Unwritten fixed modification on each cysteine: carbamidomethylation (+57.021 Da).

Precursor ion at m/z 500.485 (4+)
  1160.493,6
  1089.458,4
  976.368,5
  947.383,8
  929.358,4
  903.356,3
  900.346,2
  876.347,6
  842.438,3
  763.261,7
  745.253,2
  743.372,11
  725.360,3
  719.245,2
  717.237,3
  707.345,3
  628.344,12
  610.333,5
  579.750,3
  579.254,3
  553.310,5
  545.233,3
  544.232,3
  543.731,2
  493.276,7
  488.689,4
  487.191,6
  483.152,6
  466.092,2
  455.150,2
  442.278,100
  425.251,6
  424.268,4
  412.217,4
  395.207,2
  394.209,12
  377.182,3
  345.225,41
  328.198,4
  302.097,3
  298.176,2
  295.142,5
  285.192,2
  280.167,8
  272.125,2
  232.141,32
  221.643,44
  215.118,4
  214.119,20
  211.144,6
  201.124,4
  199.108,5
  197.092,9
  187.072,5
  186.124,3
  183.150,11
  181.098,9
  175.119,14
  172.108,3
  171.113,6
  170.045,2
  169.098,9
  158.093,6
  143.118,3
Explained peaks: 175.119: y_1, 232.141: y_2, 345.225: y_3, 442.278: y_4, 221.643: y_4²⁺, 628.344: y_6, 743.372: y_7, 842.438: y_8, 214.119: b_2, 412.217: b_4, 158.093: y_1-NH3, 328.198: y_3-NH3, 424.268: y_4-H2O, 425.251: y_4-NH3, 553.310: y_5-H2O, 610.333: y_6-H2O, 725.360: y_7-H2O, 197.092: b_2-NH3, 394.209: b_4-H2O, 493.276: b_5-H2O, 186.124: a_2, 143.118: AV-CO internal, 171.113: AV internal, 181.098: PT-H2O internal, 183.150: PL-CO internal, 187.072: GE internal, 199.108: PT internal, 201.124: TV internal, 211.144: PL internal, 272.125: VDG internal, 280.167: PTV-H2O internal, 295.142: FF internal, 298.176: PTV internal, 302.097: DGE internal
Putative peptide: VNPTVFFDIAVDGEPLGR with an iron(III) ion in place of three protons (+52.911 Da) (unlocalised)
Match confidence: fairly confident, 90%
From protein: Peptidyl-prolyl cis-trans isomerase A (PPIA, P62937)
Residues: 2-19
Protein's organism: Homo sapiens

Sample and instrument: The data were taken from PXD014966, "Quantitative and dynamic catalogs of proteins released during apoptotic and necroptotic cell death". The biological source of the sample is Homo sapiens. The sample: time: 7 h; method: label-free. Proteins were cut into peptides with trypsin. Fragmentation used: HCD.